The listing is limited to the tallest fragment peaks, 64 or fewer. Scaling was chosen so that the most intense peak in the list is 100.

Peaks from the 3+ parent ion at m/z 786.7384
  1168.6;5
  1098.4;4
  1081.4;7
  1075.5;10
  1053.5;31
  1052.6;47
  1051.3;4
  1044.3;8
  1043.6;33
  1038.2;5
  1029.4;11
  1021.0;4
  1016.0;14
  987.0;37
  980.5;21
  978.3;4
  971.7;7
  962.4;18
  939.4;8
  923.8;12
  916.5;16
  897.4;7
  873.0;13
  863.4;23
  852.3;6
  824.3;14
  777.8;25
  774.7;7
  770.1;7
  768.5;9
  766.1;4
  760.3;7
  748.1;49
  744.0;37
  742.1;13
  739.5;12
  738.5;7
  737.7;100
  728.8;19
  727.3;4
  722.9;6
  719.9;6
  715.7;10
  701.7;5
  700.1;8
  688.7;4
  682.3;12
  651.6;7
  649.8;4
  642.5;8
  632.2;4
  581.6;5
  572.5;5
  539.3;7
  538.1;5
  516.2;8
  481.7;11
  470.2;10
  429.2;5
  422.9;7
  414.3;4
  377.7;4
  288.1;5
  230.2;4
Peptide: [TMT6plex]-AQSPSYVISTGVSPSRGS[Phospho]LR (high) or [TMT6plex]-AQSPSYVISTGVS[Phospho]PSRGSLR (very low) or [TMT6plex]-AQSPSYVISTGVSPS[Phospho]RGSLR (very low)
Same sequence; the site is what is uncertain.
PTMs: a TMT 6/10/11-plex tag on the N-terminus and phosphorylation on S18
Chemical formula: C95[13C]4H166N28[15N]O35P
Monoisotopic mass: 2357.1943 Da
Mass error: -0.4 ppm
Explained intensity: 43%
Protein match: Plakophilin-4 (PKP4, Q99569)
Protein's organism: Homo sapiens
Fragment annotation (first sequence): y14 2+ at 748.1 | b18-H3PO4 2+ at 987.0 | b19-H3PO4 2+ at 1043.6 | b6 at 863.4 | y19-H3PO4 2+ at 980.5 | b7 at 962.4 | y18-H3PO4 2+ at 916.5 | y16-H3PO4 2+ at 824.3 | y17-H3PO4 2+ at 873.0 | b16 2+ at 923.8 | y14-H2O 2+ at 739.5 | b5-H2O at 682.3 | b7 2+ at 481.7 | y19 2+ at 1029.4 | y8 2+ at 470.2 | b8 at 1075.5 | y12 2+ at 642.5 | b3 at 516.2 | y8 at 939.4 | y7 at 852.3 | b2 at 429.2 | y2 at 288.1 | y4-H3PO4 at 414.3 | y13-H3PO4 2+ at 649.8 | y7-H3PO4 2+ at 377.7

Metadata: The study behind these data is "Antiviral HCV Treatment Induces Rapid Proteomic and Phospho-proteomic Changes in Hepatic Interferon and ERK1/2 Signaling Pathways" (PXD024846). Taxon: Homo sapiens. Lysates reduced, alkylated, methanol/chloroform precipitated, LysC/trypsin digested, TMT10plex labelled, pooled; Fe-NTA phosphopeptide enrichment; nanoLC C18 Orbitrap, SPS-MS3 (HCD) and a second HCD-MS2 ion-trap analysis. Sample conditions: material: liver biopsy; clinical group: chronic hepatitis C virus infection; treatment: before and after direct-acting antiviral therapy mixed in TMT plex. Acquisition was done on Orbitrap Fusion. Fragment tolerance: 0.5 m/z.